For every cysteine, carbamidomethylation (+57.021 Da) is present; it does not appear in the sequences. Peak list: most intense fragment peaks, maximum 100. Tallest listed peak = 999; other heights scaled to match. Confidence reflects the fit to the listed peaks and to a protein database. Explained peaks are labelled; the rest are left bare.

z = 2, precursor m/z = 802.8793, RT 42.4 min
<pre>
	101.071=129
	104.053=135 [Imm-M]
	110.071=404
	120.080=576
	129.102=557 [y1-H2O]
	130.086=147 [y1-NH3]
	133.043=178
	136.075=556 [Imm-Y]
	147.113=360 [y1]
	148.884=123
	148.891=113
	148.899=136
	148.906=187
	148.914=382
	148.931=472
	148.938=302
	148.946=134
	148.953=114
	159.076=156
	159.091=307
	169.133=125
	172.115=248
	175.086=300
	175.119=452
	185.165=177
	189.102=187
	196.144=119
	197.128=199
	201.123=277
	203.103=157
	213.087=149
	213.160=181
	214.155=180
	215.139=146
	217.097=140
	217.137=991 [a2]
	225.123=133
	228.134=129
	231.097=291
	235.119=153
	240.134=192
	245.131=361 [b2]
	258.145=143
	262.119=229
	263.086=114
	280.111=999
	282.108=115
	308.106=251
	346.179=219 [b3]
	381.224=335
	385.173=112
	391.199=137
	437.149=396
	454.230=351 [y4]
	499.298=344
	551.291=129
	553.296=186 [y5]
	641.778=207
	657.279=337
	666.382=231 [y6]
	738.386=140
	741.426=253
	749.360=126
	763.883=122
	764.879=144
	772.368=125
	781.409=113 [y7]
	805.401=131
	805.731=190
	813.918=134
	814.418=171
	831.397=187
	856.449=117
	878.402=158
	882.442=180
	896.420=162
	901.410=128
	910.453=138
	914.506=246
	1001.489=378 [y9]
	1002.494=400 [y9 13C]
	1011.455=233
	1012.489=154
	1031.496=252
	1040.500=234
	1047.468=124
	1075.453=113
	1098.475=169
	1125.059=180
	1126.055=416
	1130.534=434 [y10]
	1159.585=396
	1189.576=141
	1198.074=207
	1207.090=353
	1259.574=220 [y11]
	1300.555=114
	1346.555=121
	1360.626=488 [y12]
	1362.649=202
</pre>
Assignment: MITEEGYDLVSGYK
Certainty: 0.99
Modifications: none
Theoretical neutral mass: 1603.7440 Da
Mass error: +0.0 ppm
Share of listed intensity explained: 26%
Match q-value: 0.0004
Neutral mass: 1603.744 Da

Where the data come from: Taxon: Prevotella intermedia ATCC 25611 = DSM 20706. Sample details: strain: ATCC 25611. Peptides were produced with trypsin as the protease. MS used: Orbitrap Fusion Lumos.